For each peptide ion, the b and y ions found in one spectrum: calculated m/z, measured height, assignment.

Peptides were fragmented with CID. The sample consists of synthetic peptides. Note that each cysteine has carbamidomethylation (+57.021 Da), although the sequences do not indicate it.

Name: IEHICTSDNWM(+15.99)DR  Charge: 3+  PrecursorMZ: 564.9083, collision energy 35
{478.71, 100} (b8²⁺)
{437.18, 60} (y3)
{623.26, 42} (y4)
{628.77, 29} (b10²⁺)
{737.30, 26} (y5)
{535.73, 23} (b9²⁺)
{369.16, 19} (y5²⁺)
{852.33, 19} (y6)
{470.18, 16} (y7²⁺)
{956.41, 15} (b8)
{290.15, 15} (y2)
{426.67, 13} (y6²⁺)
{421.20, 13} (b7²⁺)
{312.13, 13} (y4²⁺)
{841.39, 12} (b7)
{493.28, 12} (b4)
{702.29, 11} (b11²⁺)
{520.71, 11} (y8²⁺)
{653.31, 11} (b5)
{600.72, 10} (y9²⁺)
{754.36, 10} (b6)
{380.19, 9} (b3)
{1070.46, 8} (b9)
{939.36, 7} (y7)
{377.68, 7} (b6²⁺)
{175.12, 5} (y1)
{759.80, 5} (b12²⁺)
{243.13, 5} (b2)
{657.27, 3} (y10²⁺)
{790.32, 3} (y12²⁺)
{327.16, 3} (b5²⁺)
{725.80, 3} (y11²⁺)
{1040.41, 1} (y8)
{219.09, 1} (y3²⁺)
{247.14, 1} (b4²⁺)
{1256.54, 1} (b10)
{1200.44, 1} (y9)

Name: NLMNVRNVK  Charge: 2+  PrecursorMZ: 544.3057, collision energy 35
{860.48, 100} (y7)
{430.74, 85} (y7²⁺)
{941.50, 81} (b8)
{729.44, 80} (y6)
{516.33, 65} (y4)
{487.28, 58} (y8²⁺)
{615.39, 49} (y5)
{842.43, 41} (b7)
{421.72, 27} (b7²⁺)
{228.13, 26} (b2)
{471.25, 21} (b8²⁺)
{359.17, 20} (b3)
{728.39, 13} (b6)
{473.22, 13} (b4)
{572.29, 10} (b5)
{360.22, 9} (y3)
{246.18, 8} (y2)
{365.22, 4} (y6²⁺)
{364.70, 3} (b6²⁺)
{308.20, 1} (y5²⁺)
{973.56, 1} (y8)

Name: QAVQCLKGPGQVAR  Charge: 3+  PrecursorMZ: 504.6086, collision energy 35
{543.30, 100} (y10²⁺)
{607.33, 89} (y11²⁺)
{656.86, 75} (y12²⁺)
{406.74, 66} (y8²⁺)
{342.69, 66} (y7²⁺)
{684.38, 62} (y7)
{463.28, 56} (y9²⁺)
{314.18, 35} (y6²⁺)
{627.36, 24} (y6)
{530.30, 17} (y5)
{345.22, 15} (y3)
{692.38, 13} (y13²⁺)
{473.28, 13} (y4)
{246.16, 12} (y2)
{299.17, 10} (b3)
{427.23, 8} (b4)
{812.47, 7} (y8)
{700.34, 7} (b6)
{491.76, 6} (b9²⁺)
{175.12, 6} (y1)
{200.10, 5} (b2)
{584.30, 3} (b11²⁺)
{520.27, 3} (b10²⁺)
{443.23, 3} (b8²⁺)
{587.26, 2} (b5)
{633.83, 2} (b12²⁺)
{828.44, 1} (b7)
{173.12, 1} (y3²⁺)
{414.72, 1} (b7²⁺)
{237.15, 1} (y4²⁺)
{265.66, 1} (y5²⁺)
{925.56, 1} (y9)
{982.51, 1} (b9)
{1085.59, 1} (y10)
{885.46, 1} (b8)
{1039.54, 1} (b10)

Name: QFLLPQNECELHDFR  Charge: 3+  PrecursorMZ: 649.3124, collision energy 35
{722.82, 100} (y11²⁺)
{835.90, 20} (y13²⁺)
{322.19, 19} (y2)
{779.36, 12} (y12²⁺)
{574.27, 3} (y4)
{812.87, 3} (b13²⁺)
{344.18, 3} (y5²⁺)
{389.22, 2} (b3)
{502.30, 2} (b4)
{437.21, 2} (y3)
{488.72, 2} (y7²⁺)
{610.26, 2} (y9²⁺)
{976.43, 2} (y7)
{674.29, 1} (y10²⁺)
{276.13, 1} (b2)
{553.24, 1} (y8²⁺)
{687.36, 1} (y5)
{816.40, 1} (y6)
{287.64, 1} (y4²⁺)
{841.46, 1} (b7)
{755.36, 1} (b12²⁺)
{909.44, 1} (y14²⁺)
{886.41, 1} (b14²⁺)
{1105.47, 1} (y8)
{1219.52, 1} (y9)
{727.41, 1} (b6)
{599.36, 1} (b5)
{408.70, 1} (y6²⁺)
{219.11, 1} (y3²⁺)
{1347.57, 1} (y10)
{1444.63, 1} (y11)
{1259.57, 1} (b10)
{1372.66, 1} (b11)
{175.12, 1} (y1)

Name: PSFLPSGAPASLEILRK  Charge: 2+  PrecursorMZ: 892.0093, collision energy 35
{1338.77, 100} (y13)
{1026.63, 39} (y9)
{669.89, 25} (y13²⁺)
{757.39, 10} (b8)
{332.16, 9} (b3)
{726.43, 9} (y14²⁺)
{445.24, 9} (b4)
{1241.72, 7} (y12)
{1154.69, 7} (y11)
{818.96, 6} (b16²⁺)
{1097.67, 6} (y10)
{799.97, 5} (y15²⁺)
{843.48, 4} (y16²⁺)
{858.54, 3} (y7)
{529.38, 3} (y4)
{1451.86, 3} (y14)
{658.42, 3} (y5)
{1254.64, 2} (b13)
{771.51, 2} (y6)
{542.30, 2} (b5)
{854.44, 2} (b9)
{629.33, 2} (b6)
{1480.80, 1} (b15)
{929.58, 1} (y8)
{416.30, 1} (y3)
{686.35, 1} (b7)
{1367.72, 1} (b14)
{303.21, 1} (y2)
{925.48, 1} (b10)
{1012.51, 1} (b11)
{1125.59, 1} (b12)
{577.85, 1} (y11²⁺)
{621.36, 1} (y12²⁺)
{1598.93, 1} (y15)
{1685.96, 1} (y16)
{1636.91, 1} (b16)
{549.34, 1} (y10²⁺)
{465.29, 1} (y8²⁺)

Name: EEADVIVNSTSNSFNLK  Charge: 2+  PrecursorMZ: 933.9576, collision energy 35
{1111.54, 100} (y10)
{1210.61, 91} (y11)
{1323.69, 63} (y12)
{997.49, 30} (y9)
{756.38, 29} (b7)
{657.31, 28} (b6)
{809.42, 22} (y7)
{910.46, 22} (y8)
{544.22, 15} (b5)
{608.34, 13} (y5)
{1720.80, 12} (b16)
{722.38, 12} (y6)
{870.42, 8} (b8)
{521.31, 8} (y4)
{374.24, 8} (y3)
{1493.68, 7} (b14)
{1346.61, 7} (b13)
{1607.72, 7} (b15)
{1422.76, 6} (y13)
{1259.57, 6} (b12)
{957.45, 6} (b9)
{1058.50, 5} (b10)
{1537.79, 4} (y14)
{804.92, 3} (y15²⁺)
{445.16, 3} (b4)
{1145.53, 2} (b11)
{711.88, 2} (y13²⁺)
{330.13, 2} (b3)
{1608.82, 1} (y15)
{499.25, 1} (y9²⁺)
{769.40, 1} (y14²⁺)
{869.44, 1} (y16²⁺)
{662.35, 1} (y12²⁺)
{260.20, 1} (y2)
{556.27, 1} (y10²⁺)

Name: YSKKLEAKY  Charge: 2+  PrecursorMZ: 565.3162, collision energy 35
{474.78, 100} (b8²⁺)
{483.78, 22} (y8²⁺)
{749.42, 13} (b6)
{381.21, 11} (y3)
{820.46, 10} (b7)
{751.43, 9} (y6)
{440.27, 8} (y7²⁺)
{507.29, 5} (b4)
{310.18, 4} (y2)
{623.34, 4} (y5)
{879.53, 3} (y7)
{620.38, 3} (b5)
{379.20, 2} (b3)
{510.26, 2} (y4)
{182.08, 2} (y1)
{966.56, 1} (y8)
{251.10, 1} (b2)
{254.15, 1} (b4²⁺)
{948.55, 1} (b8)
{410.73, 1} (b7²⁺)

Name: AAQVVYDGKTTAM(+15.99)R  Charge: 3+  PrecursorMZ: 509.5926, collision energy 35
{692.85, 100} (y12²⁺)
{628.82, 99} (y11²⁺)
{579.28, 76} (y10²⁺)
{529.75, 45} (y9²⁺)
{271.14, 19} (b3)
{390.71, 18} (y7²⁺)
{370.21, 17} (b4)
{469.28, 17} (b5)
{448.22, 11} (y8²⁺)
{595.29, 7} (y5)
{728.37, 5} (y13²⁺)
{393.19, 5} (y3)
{494.24, 4} (y4)
{632.34, 3} (b6)
{747.37, 2} (b7)
{466.75, 2} (b9²⁺)
{298.15, 1} (y5²⁺)
{603.31, 1} (b12²⁺)
{175.12, 1} (y1)
{932.48, 1} (b9)
{567.79, 1} (b11²⁺)
{804.39, 1} (b8)
{517.27, 1} (b10²⁺)
{362.19, 1} (y6²⁺)
{322.15, 1} (y2)
{247.62, 1} (y4²⁺)
{780.40, 1} (y7)
{1033.53, 1} (b10)
{723.38, 1} (y6)
{1058.49, 1} (y9)
{143.08, 1} (b2)
{895.43, 1} (y8)

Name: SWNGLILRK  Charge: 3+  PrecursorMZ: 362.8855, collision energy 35
{407.27, 100} (y7²⁺)
{500.31, 22} (y8²⁺)
{274.12, 16} (b2)
{350.25, 6} (y6²⁺)
{416.30, 4} (y3)
{529.38, 3} (y4)
{265.19, 2} (y4²⁺)
{558.27, 1} (b5)
{445.18, 1} (b4)
{147.11, 1} (y1)
{321.74, 1} (y5²⁺)
{303.21, 1} (y2)
{208.65, 1} (y3²⁺)
{470.77, 1} (b8²⁺)
{388.16, 1} (b3)
{642.47, 1} (y5)
{699.49, 1} (y6)
{813.53, 1} (y7)
{671.35, 1} (b6)
{152.11, 1} (y2²⁺)

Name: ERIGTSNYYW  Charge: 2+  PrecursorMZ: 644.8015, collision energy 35
{1084.51, 100} (b9)
{921.44, 58} (b8)
{368.16, 49} (y2)
{205.10, 31} (y1)
{542.76, 31} (b9²⁺)
{758.38, 10} (b7)
{580.28, 10} (y9²⁺)
{1003.45, 9} (y8)
{557.30, 9} (b5)
{286.15, 7} (b2)
{531.22, 7} (y3)
{461.22, 5} (b8²⁺)
{732.30, 5} (y5)
{399.24, 4} (b3)
{456.26, 3} (b4)
{890.37, 3} (y7)
{1159.55, 2} (y9)
{833.35, 2} (y6)
{645.27, 1} (y4)
{279.16, 1} (b5²⁺)
{379.69, 1} (b7²⁺)
{644.34, 1} (b6)

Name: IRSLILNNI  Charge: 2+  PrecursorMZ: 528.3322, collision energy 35
{462.78, 100} (b8²⁺)
{583.39, 67} (b5)
{473.27, 46} (y4)
{696.48, 45} (b6)
{810.52, 30} (b7)
{360.19, 22} (y3)
{246.14, 15} (y2)
{470.31, 12} (b4)
{924.56, 11} (b8)
{786.47, 8} (y7)
{586.36, 7} (y5)
{270.19, 7} (b2)
{405.76, 7} (b7²⁺)
{471.79, 4} (y8²⁺)
{942.57, 2} (y8)
{357.22, 2} (b3)
{699.44, 1} (y6)
{348.74, 1} (b6²⁺)
{235.66, 1} (b4²⁺)
{292.20, 1} (b5²⁺)

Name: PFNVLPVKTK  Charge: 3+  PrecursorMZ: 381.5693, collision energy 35
{572.38, 100} (y5)
{458.24, 93} (b4)
{286.69, 45} (y5²⁺)
{571.32, 10} (b5)
{359.17, 7} (b3)
{523.32, 6} (y9²⁺)
{475.32, 5} (y4)
{245.13, 3} (b2)
{685.46, 2} (y6)
{248.16, 1} (y2)
{498.80, 1} (b9²⁺)
{147.11, 1} (y1)
{392.77, 1} (y7²⁺)
{767.45, 1} (b7)
{188.63, 1} (y3²⁺)
{448.27, 1} (b8²⁺)
{784.53, 1} (y7)
{668.38, 1} (b6)
{124.58, 1} (y2²⁺)
{238.17, 1} (y4²⁺)
{895.54, 1} (b8)
{898.57, 1} (y8)
{376.26, 1} (y3)

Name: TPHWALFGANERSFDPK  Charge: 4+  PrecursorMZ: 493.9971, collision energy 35
{634.31, 100} (y11²⁺)
{244.17, 74} (y2)
{560.77, 66} (y10²⁺)
{423.21, 37} (y11³⁺)
{706.37, 31} (b6)
{484.58, 22} (y13³⁺)
{690.84, 20} (b12²⁺)
{690.85, 20} (y12²⁺)
{749.39, 17} (y6)
{427.22, 17} (b7²⁺)
{439.72, 15} (y7²⁺)
{353.69, 14} (b6²⁺)
{593.28, 14} (b5)
{593.29, 14} (y5)
{460.90, 10} (b12³⁺)
{460.90, 10} (y12³⁺)
{734.36, 9} (b13²⁺)
{548.27, 9} (b10²⁺)
{853.44, 8} (b7)
{612.79, 8} (b11²⁺)
{878.44, 7} (y7)
{592.29, 6} (y15³⁺)
{624.64, 6} (y16³⁺)
{375.20, 6} (y6²⁺)
{506.26, 6} (y4)
{532.26, 6} (y9²⁺)
{455.73, 5} (b8²⁺)
{609.63, 5} (b16³⁺)
{297.15, 5} (b5²⁺)
{297.15, 5} (y5²⁺)
{374.18, 4} (y10³⁺)
{199.11, 3} (b2)
{981.49, 3} (b9)
{726.37, 2} (y13²⁺)
{910.46, 2} (b8)
{336.17, 2} (b3)
{546.61, 2} (y14³⁺)
{261.63, 2} (b4²⁺)
{522.25, 2} (b4)
{359.19, 1} (y3)
{147.11, 1} (y1)
{865.41, 1} (b15²⁺)
{293.48, 1} (y7³⁺)
{807.89, 1} (b14²⁺)
{180.10, 1} (y3²⁺)
{819.41, 1} (y14²⁺)
{887.94, 1} (y15²⁺)
{1095.54, 1} (b10)
{992.48, 1} (y8)
{913.93, 1} (b16²⁺)
{168.59, 1} (b3²⁺)

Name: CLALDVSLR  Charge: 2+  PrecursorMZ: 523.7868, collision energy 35
{375.24, 100} (y3)
{474.30, 90} (y4)
{773.45, 79} (y7)
{288.20, 64} (y2)
{589.33, 45} (y5)
{672.34, 38} (b6)
{702.41, 37} (y6)
{175.12, 33} (y1)
{759.37, 24} (b7)
{872.45, 20} (b8)
{573.27, 19} (b5)
{443.77, 11} (y8²⁺)
{387.23, 8} (y7²⁺)
{345.16, 4} (b3)
{295.17, 2} (y5²⁺)
{274.12, 2} (b2)
{237.66, 2} (y4²⁺)
{886.54, 1} (y8)